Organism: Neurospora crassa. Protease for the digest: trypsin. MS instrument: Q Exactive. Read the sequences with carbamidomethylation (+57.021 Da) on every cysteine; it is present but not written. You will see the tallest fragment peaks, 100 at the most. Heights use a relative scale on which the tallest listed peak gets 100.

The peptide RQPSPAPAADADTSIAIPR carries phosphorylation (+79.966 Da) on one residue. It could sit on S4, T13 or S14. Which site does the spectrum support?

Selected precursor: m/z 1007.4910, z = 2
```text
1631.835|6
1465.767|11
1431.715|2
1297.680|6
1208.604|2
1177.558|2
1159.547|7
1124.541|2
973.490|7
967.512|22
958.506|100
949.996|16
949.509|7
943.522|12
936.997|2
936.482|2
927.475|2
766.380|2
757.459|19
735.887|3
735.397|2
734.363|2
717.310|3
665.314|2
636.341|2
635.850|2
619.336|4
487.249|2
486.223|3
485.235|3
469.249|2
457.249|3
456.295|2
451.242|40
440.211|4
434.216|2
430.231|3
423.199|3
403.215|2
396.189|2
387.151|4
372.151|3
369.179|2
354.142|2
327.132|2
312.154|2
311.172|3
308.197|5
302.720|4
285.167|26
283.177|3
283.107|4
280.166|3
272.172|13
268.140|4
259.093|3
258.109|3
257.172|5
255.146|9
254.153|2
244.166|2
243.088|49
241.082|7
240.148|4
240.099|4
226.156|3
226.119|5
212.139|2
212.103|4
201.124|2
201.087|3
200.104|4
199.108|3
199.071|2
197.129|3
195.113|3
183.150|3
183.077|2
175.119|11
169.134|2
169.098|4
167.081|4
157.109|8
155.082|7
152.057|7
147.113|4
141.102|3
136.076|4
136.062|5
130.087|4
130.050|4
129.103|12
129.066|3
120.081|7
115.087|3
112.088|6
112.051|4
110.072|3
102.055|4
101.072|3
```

A modification at S4 accounts for y7 at 757.459, y9 at 943.522 and y15 at 1465.767, whereas one at T13 does not. Localization to S4 is in line with y7 at 757.459, y9 at 943.522 and y15 at 1465.767; localization to S14 is not. The answer is S4, corresponding to RQPS(ph)PAPAADADTSIAIPR.

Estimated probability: 0.99
Fragment annotation:
175.119  y1
272.172  y2
456.295  y4
757.459  y7
943.522  y9
1297.680  y13
1465.767  y15
285.167  b2
717.310  b6
157.109  y1-H2O
255.146  y2-NH3
1631.835  y17-H3PO4
268.140  b2-NH3
451.242  b4-H3PO4
619.336  b6-H3PO4
973.490  b10-H3PO4
487.249  b10-H3PO4++
1159.547  b12-H3PO4
766.380  b16-H3PO4++
257.172  a2
958.506  parent-H3PO4++
141.102  int(PA-CO)
169.098  int(PA)
201.124  int(SI)
226.119  int(QP)
258.109  int(AAD)
311.172  int(APAA)
101.072  Q immonium
112.088  R-NH3 immonium